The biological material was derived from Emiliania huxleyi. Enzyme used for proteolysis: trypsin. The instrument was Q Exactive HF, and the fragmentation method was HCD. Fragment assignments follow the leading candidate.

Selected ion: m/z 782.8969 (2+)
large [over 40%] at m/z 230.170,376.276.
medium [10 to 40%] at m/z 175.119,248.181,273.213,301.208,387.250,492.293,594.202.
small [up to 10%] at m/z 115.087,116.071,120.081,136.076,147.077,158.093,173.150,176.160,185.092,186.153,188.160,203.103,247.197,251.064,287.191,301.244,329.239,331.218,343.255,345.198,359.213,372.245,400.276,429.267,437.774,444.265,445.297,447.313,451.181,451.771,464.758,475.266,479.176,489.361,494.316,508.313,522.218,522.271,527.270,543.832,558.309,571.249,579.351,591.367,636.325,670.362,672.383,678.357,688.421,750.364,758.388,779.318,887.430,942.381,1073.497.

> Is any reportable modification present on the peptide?
Yes. To be listed: a TMT 6/10/11-plex tag on the N-terminus.

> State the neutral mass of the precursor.
A neutral mass of 1563.779 Da follows from (m/z − 1.00728) × 2.

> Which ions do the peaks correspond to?
120.08 imm F | 158.09 y1-NH3 | 175.12 y1 | 230.17 whole tag | 273.21 a1 | 301.21 b1 | 372.25 b2 | 429.27 b3 | 475.27 y4-NH3 | 492.29 y4 | 558.31 b4 | 678.36 y6 | 758.39 b6 | 887.43 b7 | 1073.50 b9

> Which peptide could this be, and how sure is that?
(tmt)-AAGEAEEADFGLR [99%]

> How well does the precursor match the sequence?
The m/z calculates to 782.8939, so the error is +3.9 ppm.

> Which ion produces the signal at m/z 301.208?
Identity of m/z 301.208: b1 - the first residue (A), charge 1+.